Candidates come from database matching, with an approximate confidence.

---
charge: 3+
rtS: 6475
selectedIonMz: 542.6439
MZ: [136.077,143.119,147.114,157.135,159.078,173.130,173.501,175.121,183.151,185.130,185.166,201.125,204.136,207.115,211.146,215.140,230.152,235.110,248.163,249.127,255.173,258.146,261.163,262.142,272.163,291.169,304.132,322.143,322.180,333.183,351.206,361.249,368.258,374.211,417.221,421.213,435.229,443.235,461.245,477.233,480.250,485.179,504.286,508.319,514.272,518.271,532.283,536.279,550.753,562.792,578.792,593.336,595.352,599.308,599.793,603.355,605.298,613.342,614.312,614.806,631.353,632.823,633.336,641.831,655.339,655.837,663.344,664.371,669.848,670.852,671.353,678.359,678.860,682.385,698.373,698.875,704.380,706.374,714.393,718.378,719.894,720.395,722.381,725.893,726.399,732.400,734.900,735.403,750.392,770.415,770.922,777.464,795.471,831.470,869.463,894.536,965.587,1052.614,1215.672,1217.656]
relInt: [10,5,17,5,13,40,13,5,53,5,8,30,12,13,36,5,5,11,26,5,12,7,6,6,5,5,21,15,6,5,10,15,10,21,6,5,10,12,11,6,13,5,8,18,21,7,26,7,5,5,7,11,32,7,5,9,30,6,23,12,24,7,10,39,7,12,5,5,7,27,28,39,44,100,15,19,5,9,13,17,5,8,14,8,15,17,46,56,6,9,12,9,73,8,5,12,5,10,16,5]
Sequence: VTPIYSAVLSSFLTK - very high, 99%
Elemental formula: C77H124N16O22
Monoisotopic mass: 1624.9076 Da
Bonds covered: 12 of 14
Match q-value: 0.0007
Assignments: 136.077 = immonium Y, 147.114 = y1, 173.130 = a2, 201.125 = b2, 230.152 = y2-H2O, 248.163 = y2, 258.146 = int SAV, 304.132 = int YSA-H2O, 322.143 = int YSA, 333.183 = y6-NH3(2+), 361.249 = y3, 374.211 = int PIY, 421.213 = int YSAV, 435.229 = int IYSA, 461.245 = int PIYS, 508.319 = y4, 532.283 = int PIYSA, 595.352 = y5, 631.353 = int PIYSAV, 664.371 = y6-H2O, 682.385 = y6, 714.393 = b7-H2O, 732.400 = b7, 777.464 = y7-H2O, 795.471 = y7, 831.470 = b8, 894.536 = y8, 965.587 = y9, 1052.614 = y10, 1215.672 = y11

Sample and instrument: The material is from Sus scrofa. The sample: material: small intestinal submucosa; treatment: decellularized (commercial). Proteins were proteolysed with trypsin. Source instrument: Orbitrap Fusion.